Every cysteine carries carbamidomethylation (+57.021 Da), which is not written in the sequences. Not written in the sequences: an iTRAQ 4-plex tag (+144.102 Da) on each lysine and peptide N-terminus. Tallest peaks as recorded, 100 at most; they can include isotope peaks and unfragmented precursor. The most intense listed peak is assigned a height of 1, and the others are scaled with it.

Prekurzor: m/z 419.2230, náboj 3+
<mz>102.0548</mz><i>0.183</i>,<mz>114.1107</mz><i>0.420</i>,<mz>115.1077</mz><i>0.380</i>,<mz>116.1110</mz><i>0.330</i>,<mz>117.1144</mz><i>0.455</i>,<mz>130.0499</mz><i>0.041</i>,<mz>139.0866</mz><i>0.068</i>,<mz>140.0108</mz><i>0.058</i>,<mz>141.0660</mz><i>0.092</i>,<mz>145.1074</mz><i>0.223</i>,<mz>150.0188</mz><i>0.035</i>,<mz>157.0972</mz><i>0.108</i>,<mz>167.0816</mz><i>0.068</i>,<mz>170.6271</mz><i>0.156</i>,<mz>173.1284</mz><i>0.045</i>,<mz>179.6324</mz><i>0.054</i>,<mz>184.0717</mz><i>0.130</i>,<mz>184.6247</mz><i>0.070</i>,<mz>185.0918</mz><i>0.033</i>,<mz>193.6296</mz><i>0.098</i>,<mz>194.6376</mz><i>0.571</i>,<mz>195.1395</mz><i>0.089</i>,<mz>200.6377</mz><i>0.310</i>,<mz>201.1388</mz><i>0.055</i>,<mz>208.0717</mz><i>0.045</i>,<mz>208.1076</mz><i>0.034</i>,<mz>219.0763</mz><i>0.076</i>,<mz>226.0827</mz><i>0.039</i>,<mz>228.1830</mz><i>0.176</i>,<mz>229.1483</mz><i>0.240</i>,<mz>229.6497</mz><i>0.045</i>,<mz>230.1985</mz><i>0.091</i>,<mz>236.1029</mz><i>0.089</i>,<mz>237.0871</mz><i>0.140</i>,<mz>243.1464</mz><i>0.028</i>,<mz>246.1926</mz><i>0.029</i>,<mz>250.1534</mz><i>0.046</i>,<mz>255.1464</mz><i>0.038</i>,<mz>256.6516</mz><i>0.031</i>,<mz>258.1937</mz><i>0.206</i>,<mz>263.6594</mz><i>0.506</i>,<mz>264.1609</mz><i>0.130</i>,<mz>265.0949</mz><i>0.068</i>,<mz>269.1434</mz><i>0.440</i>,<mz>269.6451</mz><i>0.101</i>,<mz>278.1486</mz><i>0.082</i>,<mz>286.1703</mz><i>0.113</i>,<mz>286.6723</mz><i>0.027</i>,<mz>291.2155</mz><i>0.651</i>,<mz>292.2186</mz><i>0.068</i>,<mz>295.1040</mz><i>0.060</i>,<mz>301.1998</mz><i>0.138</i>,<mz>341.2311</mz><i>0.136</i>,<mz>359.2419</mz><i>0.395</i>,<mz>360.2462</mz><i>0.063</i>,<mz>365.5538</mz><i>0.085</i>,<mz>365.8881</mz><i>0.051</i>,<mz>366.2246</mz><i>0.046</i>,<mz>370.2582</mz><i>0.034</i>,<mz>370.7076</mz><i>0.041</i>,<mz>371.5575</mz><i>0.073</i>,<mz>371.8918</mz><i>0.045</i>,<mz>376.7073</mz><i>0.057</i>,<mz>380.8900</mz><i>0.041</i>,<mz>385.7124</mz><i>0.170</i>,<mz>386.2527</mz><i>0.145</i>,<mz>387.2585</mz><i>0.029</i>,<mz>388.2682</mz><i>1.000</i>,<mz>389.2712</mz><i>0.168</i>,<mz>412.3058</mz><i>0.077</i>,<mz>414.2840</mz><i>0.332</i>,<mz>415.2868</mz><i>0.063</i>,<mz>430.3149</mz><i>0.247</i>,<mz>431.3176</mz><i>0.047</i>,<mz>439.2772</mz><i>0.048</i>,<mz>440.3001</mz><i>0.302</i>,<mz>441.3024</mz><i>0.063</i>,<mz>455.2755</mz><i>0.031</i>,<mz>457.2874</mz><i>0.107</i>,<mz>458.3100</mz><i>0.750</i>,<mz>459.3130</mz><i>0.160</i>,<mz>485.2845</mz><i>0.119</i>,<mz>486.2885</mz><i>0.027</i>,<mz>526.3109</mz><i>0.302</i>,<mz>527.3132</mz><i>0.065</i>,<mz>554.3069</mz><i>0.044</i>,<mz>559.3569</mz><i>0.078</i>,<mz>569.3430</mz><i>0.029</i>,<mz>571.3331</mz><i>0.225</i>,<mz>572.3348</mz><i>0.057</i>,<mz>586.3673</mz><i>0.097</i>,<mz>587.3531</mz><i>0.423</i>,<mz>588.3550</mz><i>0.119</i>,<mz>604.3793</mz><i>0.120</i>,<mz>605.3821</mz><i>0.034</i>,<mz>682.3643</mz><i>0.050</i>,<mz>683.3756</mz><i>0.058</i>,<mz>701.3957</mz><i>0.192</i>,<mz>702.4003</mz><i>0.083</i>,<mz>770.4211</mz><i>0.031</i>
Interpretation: LTVENS[+79.9663]PK (0.99)
Elemental formula: C46[13C]6H91N12[15N]2O19P | Mass error: +0.6 ppm | Explained intensity: 58% | Cleavages seen: 7 of 7 | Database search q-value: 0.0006 | Observed mass: 1254.647 Da
Assigned peaks: 102.05 -> Imm-E, 114.11 -> reporter ion, 115.11 -> reporter ion, 116.11 -> reporter ion, 117.11 -> reporter ion, 194.64 -> y2^2+, 195.14 -> y2^2+ isotope, 229.15 -> y3-H3PO4^2+, 229.65 -> y3-H3PO4^2+ isotope, 230.20 -> a1, 258.19 -> b1, 286.17 -> y4-H3PO4^2+, 286.67 -> y4-H3PO4^2+ isotope, 291.22 -> y1, 292.22 -> y1 isotope, 341.23 -> b2-H2O, 359.24 -> b2, 360.25 -> b2 isotope, 370.26 -> y2-H2O, 388.27 -> y2, 389.27 -> y2 isotope, 430.31 -> a3, 431.32 -> a3 isotope, 440.30 -> b3-H2O, 441.30 -> b3-H2O isotope, 457.29 -> y3-H3PO4, 458.31 -> b3, 459.31 -> b3 isotope, 559.36 -> a4, 569.34 -> b4-H2O, 571.33 -> y4-H3PO4, 572.33 -> y4-H3PO4 isotope, 587.35 -> b4, 588.36 -> b4 isotope, 701.40 -> b5, 702.40 -> b5 isotope, 770.42 -> b6-H3PO4

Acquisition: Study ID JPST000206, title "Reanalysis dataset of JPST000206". The sample comes from Homo sapiens. Recorded for this sample: strain: HCT116; material: cells; extract: IMAC phosphopeptide enrichment; itraq mix: metastatic clone (116, 117) and non-metastatic parent clone (114, 115). The proteins had been digested by trypsin. The spectra were recorded on LTQ Orbitrap Velos.